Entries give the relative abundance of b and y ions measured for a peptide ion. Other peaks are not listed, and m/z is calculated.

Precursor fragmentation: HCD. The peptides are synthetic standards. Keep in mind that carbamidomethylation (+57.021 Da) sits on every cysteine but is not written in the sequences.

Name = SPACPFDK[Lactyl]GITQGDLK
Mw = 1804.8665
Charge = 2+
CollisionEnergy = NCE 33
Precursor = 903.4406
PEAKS
(147.113, 26) [y1],
(185.092, 4) [b2],
(256.129, 100) [b3],
(260.197, 4) [y2],
(375.224, 36) [y3],
(560.304, 4) [y5]
$$$$

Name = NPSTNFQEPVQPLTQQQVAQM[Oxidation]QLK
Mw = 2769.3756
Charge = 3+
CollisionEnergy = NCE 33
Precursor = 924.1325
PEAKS
(147.113, 31) [y1],
(212.103, 24) [b2],
(260.197, 17) [y2],
(299.135, 5) [b3],
(388.255, 11) [y3],
(400.183, 10) [b4],
(514.226, 16) [b5],
(535.291, 28) [y4],
(609.319, 4) [y10++],
(661.294, 30) [b6],
(663.349, 22) [y5],
(734.387, 77) [y6],
(764.911, 17) [y13++],
(789.353, 27) [b7],
(833.455, 58) [y7],
(918.395, 100) [b8],
(961.514, 31) [y8],
(1015.448, 7) [b9],
(1089.572, 20) [y9],
(1114.516, 20) [b10],
(1217.631, 19) [y10],
(1242.575, 32) [b11],
(1318.678, 29) [y11],
(1431.762, 7) [y12],
(1528.815, 34) [y13]
$$$$

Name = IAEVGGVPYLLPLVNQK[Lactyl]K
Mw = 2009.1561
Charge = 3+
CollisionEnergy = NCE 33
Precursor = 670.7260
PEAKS
(147.113, 14) [y1],
(185.128, 18) [b2],
(314.171, 12) [b3],
(347.229, 8) [y2],
(449.771, 46) [y7++],
(475.287, 5) [y3],
(527.282, 10) [b6],
(589.330, 25) [y4],
(626.351, 29) [b7],
(688.399, 30) [y5],
(723.404, 6) [b8],
(801.483, 14) [y6],
(886.467, 13) [b9],
(898.536, 100) [y7],
(1011.620, 11) [y8],
(1384.820, 4) [y11]
$$$$